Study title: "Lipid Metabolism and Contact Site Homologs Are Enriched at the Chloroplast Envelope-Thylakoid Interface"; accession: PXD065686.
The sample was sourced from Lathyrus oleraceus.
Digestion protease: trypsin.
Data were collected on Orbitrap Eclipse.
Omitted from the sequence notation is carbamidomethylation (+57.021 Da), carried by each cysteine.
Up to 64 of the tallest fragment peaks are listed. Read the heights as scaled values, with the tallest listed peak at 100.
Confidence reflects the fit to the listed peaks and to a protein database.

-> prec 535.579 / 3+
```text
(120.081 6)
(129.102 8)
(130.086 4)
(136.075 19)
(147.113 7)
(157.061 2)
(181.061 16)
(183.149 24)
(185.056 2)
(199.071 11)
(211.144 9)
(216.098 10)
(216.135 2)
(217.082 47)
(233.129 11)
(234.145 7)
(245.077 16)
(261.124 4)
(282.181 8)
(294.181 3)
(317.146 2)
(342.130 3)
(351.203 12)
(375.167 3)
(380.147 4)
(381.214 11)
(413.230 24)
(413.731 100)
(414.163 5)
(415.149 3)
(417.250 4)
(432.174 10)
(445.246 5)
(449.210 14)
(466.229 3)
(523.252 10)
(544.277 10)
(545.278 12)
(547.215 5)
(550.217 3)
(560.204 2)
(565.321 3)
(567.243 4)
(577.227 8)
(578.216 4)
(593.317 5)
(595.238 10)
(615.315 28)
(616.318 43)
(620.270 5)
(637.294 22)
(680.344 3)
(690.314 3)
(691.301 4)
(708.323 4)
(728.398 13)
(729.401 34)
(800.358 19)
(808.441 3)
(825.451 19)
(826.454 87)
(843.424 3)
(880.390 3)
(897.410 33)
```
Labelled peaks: y1 +K = 147.11; y2 +F = 294.18; y3 +G = 351.20; y4 +D = 466.23; y5 +G = 523.25; y6 +N = 637.29; y7 +Y = 800.36; y8 +P = 897.41; y8++ = 449.21; b2 +TN = 216.10; b3 +T = 317.15; b4 +D = 432.17; b5 +Y = 595.24; b6 +L = 708.32; y1-H2O = 129.10; y1-NH3 = 130.09; y6-NH3 = 620.27; y8-NH3 = 880.39; b2-NH3 = 199.07; b4-H2O = 414.16; b4-NH3 = 415.15; b5-H2O = 577.23; b6-H2O = 690.31; b6-NH3 = 691.30; a5 = 567.24; internal PYN = 375.17; internal TDY = 380.15; internal PYNGD = 547.22; immonium F = 120.08; immonium Y = 136.08
Top hit: TNTDYLPYNGDGFK (confidence 0.99)
Chemical formula: C72H101N17O25; Calculated monoisotopic mass: 1603.7155 Da; Explained intensity: 31%; Backbone bonds with an ion: 12 of 13; Order not shown by the fragments: T1-N2
Further peaks fit a co-eluting peptide: DEPLAYFSK, 2+, precursor 535.26. Ions: y2 = 234.15; b2 = 245.08; b3 = 342.13; y3 = 381.21; y4 = 544.28; y5 = 615.32; y6 = 728.40; y7 = 825.45